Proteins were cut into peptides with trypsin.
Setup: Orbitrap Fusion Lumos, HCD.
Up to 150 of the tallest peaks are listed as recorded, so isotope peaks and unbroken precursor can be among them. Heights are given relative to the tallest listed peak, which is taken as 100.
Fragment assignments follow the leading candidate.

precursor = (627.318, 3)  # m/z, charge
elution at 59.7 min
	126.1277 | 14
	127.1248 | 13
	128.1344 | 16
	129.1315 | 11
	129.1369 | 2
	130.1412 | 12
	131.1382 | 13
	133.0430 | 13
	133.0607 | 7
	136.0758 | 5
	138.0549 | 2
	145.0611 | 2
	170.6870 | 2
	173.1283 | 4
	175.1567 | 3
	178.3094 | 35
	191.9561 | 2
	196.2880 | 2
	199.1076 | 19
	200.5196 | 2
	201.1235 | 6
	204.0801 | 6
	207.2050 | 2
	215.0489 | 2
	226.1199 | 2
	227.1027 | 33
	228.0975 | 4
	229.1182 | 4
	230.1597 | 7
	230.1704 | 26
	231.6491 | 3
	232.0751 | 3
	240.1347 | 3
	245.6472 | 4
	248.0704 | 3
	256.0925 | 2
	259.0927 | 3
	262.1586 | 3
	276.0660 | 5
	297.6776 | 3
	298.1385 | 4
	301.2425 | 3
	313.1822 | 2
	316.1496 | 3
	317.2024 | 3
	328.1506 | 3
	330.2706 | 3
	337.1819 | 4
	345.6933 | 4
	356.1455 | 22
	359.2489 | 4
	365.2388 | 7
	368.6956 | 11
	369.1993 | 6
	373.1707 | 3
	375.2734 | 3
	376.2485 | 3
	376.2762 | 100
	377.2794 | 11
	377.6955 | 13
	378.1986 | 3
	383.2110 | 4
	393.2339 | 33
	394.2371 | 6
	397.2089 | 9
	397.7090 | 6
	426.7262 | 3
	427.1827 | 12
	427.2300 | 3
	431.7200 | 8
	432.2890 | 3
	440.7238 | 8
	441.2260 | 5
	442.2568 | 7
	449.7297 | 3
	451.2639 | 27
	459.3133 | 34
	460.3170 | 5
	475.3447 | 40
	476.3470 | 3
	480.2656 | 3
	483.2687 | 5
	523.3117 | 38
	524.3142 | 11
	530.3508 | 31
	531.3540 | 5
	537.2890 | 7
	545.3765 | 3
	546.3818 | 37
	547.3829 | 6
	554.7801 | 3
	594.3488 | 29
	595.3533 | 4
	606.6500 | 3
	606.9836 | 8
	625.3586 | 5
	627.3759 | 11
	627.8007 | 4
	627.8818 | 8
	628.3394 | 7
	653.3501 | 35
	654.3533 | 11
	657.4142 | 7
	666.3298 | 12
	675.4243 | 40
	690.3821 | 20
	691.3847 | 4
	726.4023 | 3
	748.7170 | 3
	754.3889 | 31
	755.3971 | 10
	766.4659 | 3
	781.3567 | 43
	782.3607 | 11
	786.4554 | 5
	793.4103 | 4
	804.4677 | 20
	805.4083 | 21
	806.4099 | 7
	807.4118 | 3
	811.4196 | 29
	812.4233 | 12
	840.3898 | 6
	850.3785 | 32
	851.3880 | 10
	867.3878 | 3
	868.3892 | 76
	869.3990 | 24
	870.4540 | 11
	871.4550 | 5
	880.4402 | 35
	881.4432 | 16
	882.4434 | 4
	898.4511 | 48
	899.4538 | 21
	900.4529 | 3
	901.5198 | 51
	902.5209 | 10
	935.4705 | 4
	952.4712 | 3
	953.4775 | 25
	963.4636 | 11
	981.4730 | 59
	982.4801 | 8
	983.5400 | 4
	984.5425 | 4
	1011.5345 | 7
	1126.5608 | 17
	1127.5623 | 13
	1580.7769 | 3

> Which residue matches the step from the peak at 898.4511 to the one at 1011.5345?
Gap 113.0834: leucine or isoleucine (L/I), residue mass 113.0841.

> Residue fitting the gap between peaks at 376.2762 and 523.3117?
Difference 147.0355, in line with methionine (M) with oxidation (residue mass 147.0354).

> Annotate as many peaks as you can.
y1 = 376.2762, y2 = 523.3117, y2++ = 262.1586, y3 = 594.3488, y3++ = 297.6776, y4++ = 377.6955, b1 = 393.2339, b3 = 653.3501, b5 = 811.4196, b6 = 898.4511, b7 = 1011.5345, b8 = 1126.5608, y1-NH3 = 359.2489, y2-CH4SO = 459.3133, y2-CH4SO++ = 230.1597, y3-CH4SO = 530.3508, y4-CH4SO = 690.3821, y4-CH4SO++ = 345.6933, y5-CH4SO = 805.4083, b5-H2O = 793.4103, b6-H2O = 880.4402, a1 = 365.2388, a3 = 625.3586, a6 = 870.4540, a7 = 983.5400, internal SLD-H2O = 298.1385, internal SLD = 316.1496, internal GSLD = 373.1707, Imm-C(cam) = 133.0430, Imm-Y = 136.0758, tag ion = 230.1704, reporter = 126.1277, reporter = 127.1248, reporter = 128.1344, reporter = 129.1315, reporter = 129.1369, reporter = 130.1412, reporter = 131.1382, y1 isotope = 377.2794, y4++ isotope = 378.1986, b1 isotope = 394.2371, y2-CH4SO isotope = 460.3170, y2 isotope = 524.3142, y3-CH4SO isotope = 531.3540, y3 isotope = 595.3533, b3 isotope = 654.3533, y4-CH4SO isotope = 691.3847, y5-CH4SO isotope = 806.4099, y5-CH4SO 2nd isotope = 807.4118, b5 isotope = 812.4233, a6 isotope = 871.4550, b6-H2O isotope = 881.4432, b6-H2O 2nd isotope = 882.4434, b6 isotope = 899.4538, b6 2nd isotope = 900.4529, a7 isotope = 984.5425, b8 isotope = 1127.5623

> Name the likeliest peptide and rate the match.
1. [TMT6plex]-YPYTGSLDC[Carbamidomethyl]AM[Oxidation]K[TMT6plex] (0.99)
Likely interfering peptide: [TMT6plex]-SYGEDSLPEEAVK[TMT6plex], 3+, precursor 628.00. Ions: y2 = 475.3447, b2 = 480.2656, b3 = 537.2890, y3 = 546.3818, b4 = 666.3298, y4 = 675.4243, b5 = 781.3567, y5 = 804.4677, b6 = 868.3892, y6 = 901.5198, b7 = 981.4730